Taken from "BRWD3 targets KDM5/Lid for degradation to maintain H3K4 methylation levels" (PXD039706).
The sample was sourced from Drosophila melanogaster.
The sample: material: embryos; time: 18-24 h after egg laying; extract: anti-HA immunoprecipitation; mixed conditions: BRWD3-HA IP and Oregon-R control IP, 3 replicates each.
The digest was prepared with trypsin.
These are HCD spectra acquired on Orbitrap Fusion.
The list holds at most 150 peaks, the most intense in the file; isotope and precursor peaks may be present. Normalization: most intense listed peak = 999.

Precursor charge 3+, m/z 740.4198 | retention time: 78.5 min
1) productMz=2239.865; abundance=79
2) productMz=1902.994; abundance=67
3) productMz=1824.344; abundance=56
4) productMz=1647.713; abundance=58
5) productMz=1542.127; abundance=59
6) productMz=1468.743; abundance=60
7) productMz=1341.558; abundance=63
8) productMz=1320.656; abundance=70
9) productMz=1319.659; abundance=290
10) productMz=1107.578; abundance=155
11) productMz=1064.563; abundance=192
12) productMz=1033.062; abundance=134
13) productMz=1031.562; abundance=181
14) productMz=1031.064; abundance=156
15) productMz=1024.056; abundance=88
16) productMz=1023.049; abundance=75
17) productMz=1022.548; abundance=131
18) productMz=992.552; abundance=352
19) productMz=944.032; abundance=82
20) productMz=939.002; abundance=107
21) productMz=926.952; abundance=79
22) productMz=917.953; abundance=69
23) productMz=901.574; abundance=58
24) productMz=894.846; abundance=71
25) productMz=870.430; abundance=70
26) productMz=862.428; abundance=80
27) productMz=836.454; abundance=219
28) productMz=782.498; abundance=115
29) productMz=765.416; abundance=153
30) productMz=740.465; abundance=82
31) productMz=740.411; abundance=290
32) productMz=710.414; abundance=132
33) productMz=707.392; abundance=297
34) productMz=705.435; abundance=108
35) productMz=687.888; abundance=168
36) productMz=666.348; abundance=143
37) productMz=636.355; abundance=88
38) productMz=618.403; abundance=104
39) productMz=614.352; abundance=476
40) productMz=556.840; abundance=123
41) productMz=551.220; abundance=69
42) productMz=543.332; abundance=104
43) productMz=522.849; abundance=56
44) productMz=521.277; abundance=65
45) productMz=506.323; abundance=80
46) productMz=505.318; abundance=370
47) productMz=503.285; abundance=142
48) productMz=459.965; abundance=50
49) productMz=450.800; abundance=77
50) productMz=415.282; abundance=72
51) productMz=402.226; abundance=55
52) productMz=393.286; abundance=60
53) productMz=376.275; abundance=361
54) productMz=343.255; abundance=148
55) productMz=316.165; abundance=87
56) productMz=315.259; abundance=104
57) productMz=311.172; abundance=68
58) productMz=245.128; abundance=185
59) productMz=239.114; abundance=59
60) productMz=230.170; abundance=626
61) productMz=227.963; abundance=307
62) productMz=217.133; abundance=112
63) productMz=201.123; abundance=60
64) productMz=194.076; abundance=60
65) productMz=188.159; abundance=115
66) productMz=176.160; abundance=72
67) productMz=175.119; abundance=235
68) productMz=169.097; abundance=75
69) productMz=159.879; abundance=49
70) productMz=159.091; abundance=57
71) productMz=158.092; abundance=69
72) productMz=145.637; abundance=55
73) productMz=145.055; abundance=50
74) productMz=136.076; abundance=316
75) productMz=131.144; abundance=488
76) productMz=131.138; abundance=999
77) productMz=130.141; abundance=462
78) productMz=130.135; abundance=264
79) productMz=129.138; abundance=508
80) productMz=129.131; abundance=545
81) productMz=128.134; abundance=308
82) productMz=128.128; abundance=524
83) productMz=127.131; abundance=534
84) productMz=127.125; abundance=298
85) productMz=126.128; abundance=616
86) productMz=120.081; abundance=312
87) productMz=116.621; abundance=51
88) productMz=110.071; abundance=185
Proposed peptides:
1. (tmt)-IAEK(tmt)PDDFLTALNSAR, near certain
Theoretical neutral mass: 2218.2363 Da
Mass error: +0.6 ppm
Share of listed intensity explained: 57%
Bond coverage: 8 of 15
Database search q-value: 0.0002
From protein: GM14617p (Mccc1, Q9V9T5)
Location: 195-210
Precursor neutral mass: 2218.238 Da
Order not fixed by the main ion series: A2-E3, P5-D6, L9-N13, S14-A15
Fragment annotation: y1 = 175.12, y9 = 992.55, y10 = 1107.58, y12 = 1319.66, y15^2 = 939.00, b1 = 343.26, b3 = 543.33, b4^2 = 450.80, b6^2 = 556.84, b7^2 = 614.35, b8^2 = 687.89, b13^2 = 944.03, y1-NH3 = 158.09, y3-NH3 = 316.17, a1 = 315.26, imm. F = 120.08, intact tag = 230.17, tag reporter = 126.13, tag reporter = 127.13, tag reporter = 127.13, tag reporter = 128.13, tag reporter = 128.13, tag reporter = 129.13, tag reporter = 129.14, tag reporter = 130.14, tag reporter = 130.14, tag reporter = 131.14, tag reporter = 131.14, y12 iso1 = 1320.66